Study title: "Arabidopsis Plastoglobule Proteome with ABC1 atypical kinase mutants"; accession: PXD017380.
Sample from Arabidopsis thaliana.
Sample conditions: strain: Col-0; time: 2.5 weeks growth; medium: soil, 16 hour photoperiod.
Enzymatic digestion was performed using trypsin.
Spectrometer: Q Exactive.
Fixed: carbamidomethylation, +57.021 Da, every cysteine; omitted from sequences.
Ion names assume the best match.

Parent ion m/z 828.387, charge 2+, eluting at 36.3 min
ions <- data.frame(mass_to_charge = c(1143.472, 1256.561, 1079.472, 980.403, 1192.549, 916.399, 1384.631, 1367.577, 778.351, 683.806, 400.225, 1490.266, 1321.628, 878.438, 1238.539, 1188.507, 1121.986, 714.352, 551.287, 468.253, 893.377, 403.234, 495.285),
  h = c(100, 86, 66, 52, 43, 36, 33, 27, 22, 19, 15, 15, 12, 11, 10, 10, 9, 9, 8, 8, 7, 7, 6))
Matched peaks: [(468.253, "y4"), (778.351, "y6"), (893.377, "y7"), (980.403, "y8"), (1143.472, "y9"), (1256.561, "y10"), (1384.631, "y11"), (400.225, "b4"), (878.438, "b8"), (1188.507, "b10"), (551.287, "y5-CH4SO"), (714.352, "y6-CH4SO"), (1079.472, "y9-CH4SO"), (1238.539, "y10-H2O"), (1367.577, "y11-NH3"), (683.806, "y11-H2O++"), (495.285, "b5-H2O")]
Interpretation: TAVQLYSDYM[Oxidation]SSFK
Certainty: 99%
Monoisotopic mass: 1654.7549 Da
Explained intensity: 80%
Cleavages seen: 7 of 13
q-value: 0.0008
Precursor neutral mass: 1654.759 Da